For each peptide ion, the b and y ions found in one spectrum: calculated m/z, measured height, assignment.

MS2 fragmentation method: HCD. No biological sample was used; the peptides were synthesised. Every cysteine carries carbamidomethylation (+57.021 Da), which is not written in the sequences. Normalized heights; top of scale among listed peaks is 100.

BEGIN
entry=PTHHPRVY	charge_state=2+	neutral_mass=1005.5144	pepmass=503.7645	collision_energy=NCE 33
#m/z,intensidade [%],atribuição
182.08,4,y1
199.11,5,b2
281.15,1,y2
336.18,13,y5++
363.69,4,b6++
404.71,38,y6++
413.23,3,b7++
437.25,6,y3
455.24,14,y7++
473.23,6,b4
534.30,100,y4
671.36,77,y5
808.42,24,y6
909.47,13,y7
END

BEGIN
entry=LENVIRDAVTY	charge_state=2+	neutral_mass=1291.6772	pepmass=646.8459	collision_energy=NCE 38
#m/z,intensidade [%],atribuição
182.08,100,y1
243.13,55,b2
283.13,89,y2
357.18,32,b3
420.73,5,b7++
456.25,19,b4
724.36,23,y6
725.43,6,b6
837.45,51,y7
840.46,56,b7
911.49,83,b8
936.51,23,y8
1010.56,56,b9
1050.56,79,y9
1111.61,10,b10
1179.60,19,y10
END

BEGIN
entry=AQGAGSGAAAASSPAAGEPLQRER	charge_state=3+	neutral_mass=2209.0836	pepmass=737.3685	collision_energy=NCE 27
#m/z,intensidade [%],atribuição
200.10,24,b2
257.12,17,b3
328.16,7,b4
612.33,3,y11++
699.36,13,y13++
734.88,14,y14++
742.35,4,b10
770.40,26,y15++
798.46,7,y6
805.92,32,y16++
841.43,11,y17++
869.95,33,y18++
913.46,24,y19++
941.97,53,y20++
977.49,11,y21++
1006.00,100,y22++
END